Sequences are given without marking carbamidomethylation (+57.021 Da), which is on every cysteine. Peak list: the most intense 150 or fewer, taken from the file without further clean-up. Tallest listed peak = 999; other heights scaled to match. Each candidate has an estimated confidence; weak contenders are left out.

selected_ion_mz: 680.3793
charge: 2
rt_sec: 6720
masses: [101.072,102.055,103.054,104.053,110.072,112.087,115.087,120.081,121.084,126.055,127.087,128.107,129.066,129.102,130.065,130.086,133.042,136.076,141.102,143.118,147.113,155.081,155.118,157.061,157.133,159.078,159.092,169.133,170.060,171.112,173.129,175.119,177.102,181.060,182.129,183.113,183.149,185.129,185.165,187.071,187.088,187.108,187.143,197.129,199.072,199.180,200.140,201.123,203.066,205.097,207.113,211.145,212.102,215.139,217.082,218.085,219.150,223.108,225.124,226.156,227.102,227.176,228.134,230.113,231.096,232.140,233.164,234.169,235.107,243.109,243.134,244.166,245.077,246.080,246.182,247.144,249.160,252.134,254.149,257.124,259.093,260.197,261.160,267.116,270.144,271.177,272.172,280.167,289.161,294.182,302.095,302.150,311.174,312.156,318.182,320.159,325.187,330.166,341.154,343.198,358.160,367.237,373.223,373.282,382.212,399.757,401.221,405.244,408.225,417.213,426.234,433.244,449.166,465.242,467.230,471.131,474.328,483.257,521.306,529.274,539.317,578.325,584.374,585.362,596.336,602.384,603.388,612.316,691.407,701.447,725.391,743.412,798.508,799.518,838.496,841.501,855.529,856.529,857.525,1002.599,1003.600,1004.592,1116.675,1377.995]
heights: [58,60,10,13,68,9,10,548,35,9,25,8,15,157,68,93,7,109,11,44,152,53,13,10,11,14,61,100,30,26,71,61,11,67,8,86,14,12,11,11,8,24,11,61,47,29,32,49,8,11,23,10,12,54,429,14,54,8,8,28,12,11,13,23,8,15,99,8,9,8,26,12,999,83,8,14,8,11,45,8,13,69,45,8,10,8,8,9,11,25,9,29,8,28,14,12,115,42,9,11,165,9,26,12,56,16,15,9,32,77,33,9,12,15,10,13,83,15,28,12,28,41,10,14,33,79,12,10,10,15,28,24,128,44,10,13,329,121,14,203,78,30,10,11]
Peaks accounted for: y1+ +K at 147.113, y2+ +L at 260.197, y3+ +I at 373.282, y4+ +T at 474.328, y5+ +Q at 602.384, y7+ +PV at 798.508, y7++ at 399.757, y8+ +G at 855.529, y9+ +F at 1002.599, b2+ +DE at 245.077, b3+ +I at 358.160, y1-H2O+ at 129.102, y1-NH3+ at 130.086, y5-H2O+ at 584.374, y5-NH3+ at 585.362, y8-NH3+ at 838.496, a2+ at 217.082, a3+ at 330.166, int. GP-CO at 127.087, int. GP at 155.081, int. PV-CO at 169.133, int. FG-CO at 177.102, int. TI-CO at 187.143, int. PV at 197.129, int. IL-CO at 199.180, int. VQ-CO at 200.140, int. FG at 205.097, int. QT-H2O at 212.102, int. TI at 215.139, int. EI-H2O at 225.124, int. IL at 227.176, int. VQ at 228.134, int. QT at 230.113, int. IF-CO at 233.164, int. EI at 243.134, int. GPV at 254.149, int. IF at 261.160, int. FGP at 302.150, int. IFG at 318.182, int. PVQ at 325.187, int. QTI at 343.198, int. FGPV at 401.221, int. PVQT at 426.234, int. PVQTI at 539.317, immonium Q at 101.072, immonium E at 102.055, immonium F at 120.081, immonium F isotope at 121.084, a2+ isotope at 218.085, int. IF-CO isotope at 234.169, b2+ isotope at 246.080, y5+ isotope at 603.388, y7+ isotope at 799.518, y8+ isotope at 856.529, y8+ 2nd isotope at 857.525, y9+ isotope at 1003.600
Possible peptides: {"DEIFGPVQTILK": 0.99}
Mods: none | Calculated mass: 1358.7446 Da | Error: -0.4 ppm | Bond coverage: 9 of 11 | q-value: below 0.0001 | Species: Glycine max | Neutral mass: 1358.744 Da | Order not fixed by the main ion series: D1-E2, P6-V7

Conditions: Organism: Glycine max. Conditions of this sample: material: leaf; setting: growth chamber, vermiculite; time: 28 days after planting. Peptides were produced with trypsin as the protease. MS used: Q Exactive HF.